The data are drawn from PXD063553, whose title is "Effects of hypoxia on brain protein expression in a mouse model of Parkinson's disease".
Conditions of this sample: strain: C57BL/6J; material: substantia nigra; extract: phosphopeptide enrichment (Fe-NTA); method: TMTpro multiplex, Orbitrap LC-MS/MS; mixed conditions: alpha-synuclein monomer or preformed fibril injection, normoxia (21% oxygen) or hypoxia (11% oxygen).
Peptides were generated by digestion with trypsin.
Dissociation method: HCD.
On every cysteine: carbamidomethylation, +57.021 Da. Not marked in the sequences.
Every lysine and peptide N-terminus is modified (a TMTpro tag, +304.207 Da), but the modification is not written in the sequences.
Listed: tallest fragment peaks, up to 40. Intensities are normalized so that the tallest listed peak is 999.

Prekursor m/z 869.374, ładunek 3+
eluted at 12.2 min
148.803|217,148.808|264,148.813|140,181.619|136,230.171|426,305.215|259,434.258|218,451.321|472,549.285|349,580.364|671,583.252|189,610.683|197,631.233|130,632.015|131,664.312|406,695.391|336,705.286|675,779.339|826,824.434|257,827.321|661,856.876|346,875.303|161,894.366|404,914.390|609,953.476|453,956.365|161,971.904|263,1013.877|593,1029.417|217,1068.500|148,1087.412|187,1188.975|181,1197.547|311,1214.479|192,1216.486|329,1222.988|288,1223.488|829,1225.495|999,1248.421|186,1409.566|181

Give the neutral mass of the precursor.
It comes to 2605.100 Da, via (m/z − 1.00728) × 3.

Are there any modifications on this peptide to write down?
No, none.

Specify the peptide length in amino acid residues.
16 residues in total.

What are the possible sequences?
EDDDDRDEDEDEEDEK
P(correct): 0.99
Next best: -

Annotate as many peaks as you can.
- y(1), 451.321
- y(2), 580.364
- y(3), 695.391
- y(4), 824.434
- y(5), 953.476
- y(6), 1068.500
- y(7), 1197.547
- y(11)++, 856.876
- y(12)++, 914.390
- y(13)++, 971.904
- y(14)++, 1029.417
- b(1), 434.258
- b(2), 549.285
- b(3), 664.312
- b(4), 779.339
- b(5), 894.366
- b(7)++, 583.252
- b(9), 1409.566
- b(9)++, 705.286
- b(11)++, 827.321
- b(13)++, 956.365
- b(14)++, 1013.877
- whole tag, 305.215

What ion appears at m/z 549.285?
The peak at m/z 549.285 is the ion b(2), which here means the first 2 residues (ED), charge 1+.

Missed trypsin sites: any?
It contains 1, located after R6.